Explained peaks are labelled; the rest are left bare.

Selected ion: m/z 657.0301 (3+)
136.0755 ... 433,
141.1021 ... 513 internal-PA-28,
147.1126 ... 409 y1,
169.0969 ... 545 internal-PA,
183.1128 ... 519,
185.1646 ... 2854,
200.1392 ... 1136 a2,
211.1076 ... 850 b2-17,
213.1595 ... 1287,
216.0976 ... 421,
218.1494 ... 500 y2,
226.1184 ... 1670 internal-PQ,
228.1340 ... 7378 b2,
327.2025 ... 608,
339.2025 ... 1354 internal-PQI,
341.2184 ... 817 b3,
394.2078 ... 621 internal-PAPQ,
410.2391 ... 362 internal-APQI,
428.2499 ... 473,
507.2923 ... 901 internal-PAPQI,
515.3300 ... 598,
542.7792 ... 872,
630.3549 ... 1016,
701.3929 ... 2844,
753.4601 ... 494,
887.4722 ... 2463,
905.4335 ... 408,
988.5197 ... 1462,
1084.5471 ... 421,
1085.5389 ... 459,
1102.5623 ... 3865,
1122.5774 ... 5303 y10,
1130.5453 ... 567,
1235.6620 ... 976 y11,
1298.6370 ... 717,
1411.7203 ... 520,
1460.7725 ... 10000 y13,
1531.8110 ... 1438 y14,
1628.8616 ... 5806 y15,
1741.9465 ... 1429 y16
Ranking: {"LNLPAPQIPDHELEAIAK": "90%"}
Calculated mass: 1968.0680 Da | Precursor mass error: +0.2 ppm | Share of listed intensity explained: 64% | Cleavages seen: 8 of 17 | Neutral mass: 1968.068 Da | Stretches of unproven order: L1-N2, P6-Q7, P9-I16

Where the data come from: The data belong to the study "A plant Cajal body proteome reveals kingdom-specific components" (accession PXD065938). Biological source: Nicotiana benthamiana. Digested with trypsin. The peak lists were processed by MaxQuant, which moves fragments of known charge to their 1+ m/z.